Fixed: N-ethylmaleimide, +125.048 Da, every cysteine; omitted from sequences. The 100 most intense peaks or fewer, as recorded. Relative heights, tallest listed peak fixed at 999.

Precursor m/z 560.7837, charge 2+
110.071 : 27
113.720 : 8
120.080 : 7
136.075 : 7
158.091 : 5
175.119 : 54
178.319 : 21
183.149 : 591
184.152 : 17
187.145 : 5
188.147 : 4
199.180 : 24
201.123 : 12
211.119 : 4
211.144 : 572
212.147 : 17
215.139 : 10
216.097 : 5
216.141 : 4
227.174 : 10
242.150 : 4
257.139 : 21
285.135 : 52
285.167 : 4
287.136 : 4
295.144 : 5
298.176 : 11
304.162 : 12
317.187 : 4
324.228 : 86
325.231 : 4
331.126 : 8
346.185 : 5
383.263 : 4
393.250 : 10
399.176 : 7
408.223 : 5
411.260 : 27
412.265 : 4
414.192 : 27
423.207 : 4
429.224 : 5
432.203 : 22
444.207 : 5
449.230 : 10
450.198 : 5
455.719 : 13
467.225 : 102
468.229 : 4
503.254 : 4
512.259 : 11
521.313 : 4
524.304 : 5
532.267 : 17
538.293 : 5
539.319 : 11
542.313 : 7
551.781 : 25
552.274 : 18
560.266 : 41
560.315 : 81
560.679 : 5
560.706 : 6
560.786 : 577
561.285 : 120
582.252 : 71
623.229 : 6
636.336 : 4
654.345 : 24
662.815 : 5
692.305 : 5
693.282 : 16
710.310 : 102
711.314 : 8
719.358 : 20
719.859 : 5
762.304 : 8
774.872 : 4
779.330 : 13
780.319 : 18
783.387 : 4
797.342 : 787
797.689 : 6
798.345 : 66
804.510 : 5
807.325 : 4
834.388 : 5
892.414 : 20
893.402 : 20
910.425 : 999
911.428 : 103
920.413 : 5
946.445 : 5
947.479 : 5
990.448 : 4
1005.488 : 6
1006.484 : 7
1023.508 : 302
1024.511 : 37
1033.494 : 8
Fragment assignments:
* 175.119 = y(1) +R
* 304.162 = y(2) +E
* 467.225 = y(3) +Y
* 582.252 = y(4) +D
* 710.310 = y(5) +Q
* 797.342 = y(6) +S
* 399.176 = y(6)(2+)
* 910.425 = y(7) +I
* 455.719 = y(7)(2+)
* 1023.508 = y(8) +L
* 512.259 = y(8)(2+)
* 211.144 = b(2) +PL
* 324.228 = b(3) +I
* 411.260 = b(4) +S
* 539.319 = b(5) +Q
* 654.345 = b(6) +D
* 946.445 = b(8) +YE
* 158.091 = y(1)-NH3
* 287.136 = y(2)-NH3
* 450.198 = y(3)-NH3
* 692.305 = y(5)-H2O
* 693.282 = y(5)-NH3
* 779.330 = y(6)-H2O
* 780.319 = y(6)-NH3
* 892.414 = y(7)-H2O
* 893.402 = y(7)-NH3
* 1006.484 = y(8)-NH3
* 503.254 = y(8)-H2O(2+)
* 393.250 = b(4)-H2O
* 521.313 = b(5)-H2O
* 636.336 = b(6)-H2O
* 183.149 = a(2)
* 383.263 = a(4)
* 551.781 = parent-H2O(2+)
* 552.274 = parent-NH3(2+)
* 560.786 = parent(2+)
* 199.180 = int(LI-CO)
* 201.123 = int(IS)
* 216.097 = int(SQ)
* 227.174 = int(LI)
* 331.126 = int(SQD)
* 444.207 = int(ISQD)
* 136.075 = immonium Y
* 184.152 = a(2) 13C
* 212.147 = b(2) 13C
* 325.231 = b(3) 13C
* 412.265 = b(4) 13C
* 468.229 = y(3) 13C
* 561.285 = parent(2+) 13C
* 711.314 = y(5) 13C
* 798.345 = y(6) 13C
* 911.428 = y(7) 13C
* 1024.511 = y(8) 13C
First choice: PLISQDYER
How sure: 0.99
Not ruled out: none found
Precursor error: -2.8 ppm; Intensity explained: 90%; Bonds covered: 8 of 8; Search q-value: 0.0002; Protein's organism: Rhodotorula toruloides

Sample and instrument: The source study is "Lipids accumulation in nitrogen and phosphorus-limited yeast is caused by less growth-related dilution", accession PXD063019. Species in the dataset: Yarrowia lipolytica and Rhodotorula toruloides. Sample conditions: strain: IFO0880; material: cells; method: label-free data-dependent acquisition, Orbitrap Fusion Lumos. The protease here was trypsin. Fragmentation = HCD.